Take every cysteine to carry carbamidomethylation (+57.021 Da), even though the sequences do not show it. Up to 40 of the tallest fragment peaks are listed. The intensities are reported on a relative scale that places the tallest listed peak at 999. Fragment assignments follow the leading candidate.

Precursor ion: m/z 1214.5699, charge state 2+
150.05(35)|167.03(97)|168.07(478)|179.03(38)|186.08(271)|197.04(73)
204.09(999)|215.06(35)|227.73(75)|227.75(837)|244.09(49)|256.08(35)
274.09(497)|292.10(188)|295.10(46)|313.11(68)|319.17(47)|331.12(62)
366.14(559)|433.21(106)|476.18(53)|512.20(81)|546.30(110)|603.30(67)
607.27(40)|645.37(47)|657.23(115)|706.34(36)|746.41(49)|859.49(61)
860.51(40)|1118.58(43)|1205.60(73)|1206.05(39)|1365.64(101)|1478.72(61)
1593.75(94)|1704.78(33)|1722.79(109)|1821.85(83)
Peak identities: y3+ (319.17); y4+ (433.21); y5+ (546.30); y6+ (645.37); y7+ (746.41); y8+ (859.49); y11+ (1118.58); y12+ (1205.60); y13+ (1365.64); y14+ (1478.72); y15+ (1593.75); y16+ (1722.79); y17+ (1821.85); b2+ (244.09); b3+ (331.12); b5+ (607.27); b6+ (706.34); y16-H2O+ (1704.78); b3-H2O+ (313.11); b4-H2O+ (476.18); precursor-NH3++ (1206.05)
Suggested sequence: ENSYIVEDICSGSDLTVINSGR - 0.99
Modified residues: only the fixed ones | Intensity explained: 23% | Cleavages seen: 15 of 21 | Measured neutral mass: 2427.125 Da | Residues the ladder does not order: E1-N2, Y4-I5, G12-D14, S20-R22

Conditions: Enzymatic digestion was performed using trypsin. Fragmentation used: HCD.